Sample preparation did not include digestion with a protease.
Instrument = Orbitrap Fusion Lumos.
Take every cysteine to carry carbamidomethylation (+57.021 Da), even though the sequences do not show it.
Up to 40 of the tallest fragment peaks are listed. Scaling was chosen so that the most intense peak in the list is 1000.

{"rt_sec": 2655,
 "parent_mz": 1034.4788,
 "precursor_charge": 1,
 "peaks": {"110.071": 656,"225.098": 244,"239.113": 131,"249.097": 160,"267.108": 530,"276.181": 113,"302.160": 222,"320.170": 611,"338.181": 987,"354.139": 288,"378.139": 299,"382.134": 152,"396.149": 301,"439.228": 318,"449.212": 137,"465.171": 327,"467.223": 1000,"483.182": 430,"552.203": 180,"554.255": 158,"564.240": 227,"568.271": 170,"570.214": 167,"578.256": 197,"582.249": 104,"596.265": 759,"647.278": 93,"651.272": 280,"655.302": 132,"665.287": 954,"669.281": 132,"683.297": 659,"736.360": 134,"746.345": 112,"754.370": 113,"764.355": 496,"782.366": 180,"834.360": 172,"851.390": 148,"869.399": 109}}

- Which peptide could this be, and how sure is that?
  LSHEESVSF
Probability: 99%

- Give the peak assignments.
  imm. H = 110.071, int(SH) = 225.098, int(HE-CO) = 239.113, int(HE-H2O) = 249.097, int(HE) = 267.108, b3 = 338.181, int(SHE) = 354.139, int(HEE-H2O) = 378.139, int(HEE) = 396.149, a4 = 439.228, b4-H2O = 449.212, b4 = 467.223, int(SHEE) = 483.182, a5 = 568.271, b5-H2O = 578.256, b5 = 596.265, a6 = 655.302, b6-H2O = 665.287, b6 = 683.297, a7 = 754.370, b7-H2O = 764.355, b7 = 782.366, y7 = 834.360, b8-H2O = 851.390, b8 = 869.399

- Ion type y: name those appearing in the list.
  y7.

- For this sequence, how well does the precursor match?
  The mass error is -0.1 ppm, as the calculated m/z is 1034.4789.

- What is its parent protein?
  HMG box-containing protein 1 (HBP1, O60381, Homo sapiens), residues 265 to 273.